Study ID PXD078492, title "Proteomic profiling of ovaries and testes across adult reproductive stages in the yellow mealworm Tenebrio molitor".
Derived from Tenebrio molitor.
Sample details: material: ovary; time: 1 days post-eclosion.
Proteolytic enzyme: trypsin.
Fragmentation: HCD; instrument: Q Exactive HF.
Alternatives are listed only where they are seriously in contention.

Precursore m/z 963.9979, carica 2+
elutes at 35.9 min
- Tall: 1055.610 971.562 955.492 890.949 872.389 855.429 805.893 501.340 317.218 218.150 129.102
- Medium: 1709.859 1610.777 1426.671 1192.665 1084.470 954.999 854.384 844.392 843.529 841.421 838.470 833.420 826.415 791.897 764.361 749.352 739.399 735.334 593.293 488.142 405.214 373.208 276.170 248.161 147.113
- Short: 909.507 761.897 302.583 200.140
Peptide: FKENSEHPDKVDALVAK (0.99)
Formula: C85H135N23O28
Precursor error: -1.8 ppm
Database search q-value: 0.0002
From protein: 12 kDa hemolymph protein b (Q7YWD7)
Taxon: Tenebrio molitor
Order not shown by the fragments: F1-K2, N4-E6, P8-D9, K10-D12
Fragment matches: y1 +K = 147.113; y2 +A = 218.150; y3 +V = 317.218; y5 +AL = 501.340; y8 +KVD = 843.529; y10 +PD = 1055.610; y11 +H = 1192.665; y14++ +NSE = 761.897; y15++ +E = 826.415; b2 +FK = 276.170; b3 +E = 405.214; b6 +NSE = 735.334; b7 +H = 872.389; b9 +PD = 1084.470; b12 +KVD = 1426.671; b13++ +A = 749.352; b14 +L = 1610.777; b14++ = 805.893; b15 +V = 1709.859; b15++ = 855.429; b16++ +A = 890.949; y1-H2O = 129.102; y2-H2O = 200.140; b7-H2O = 854.384; a7 = 844.392; p-H2O++ = 954.999; p-NH3++ = 955.492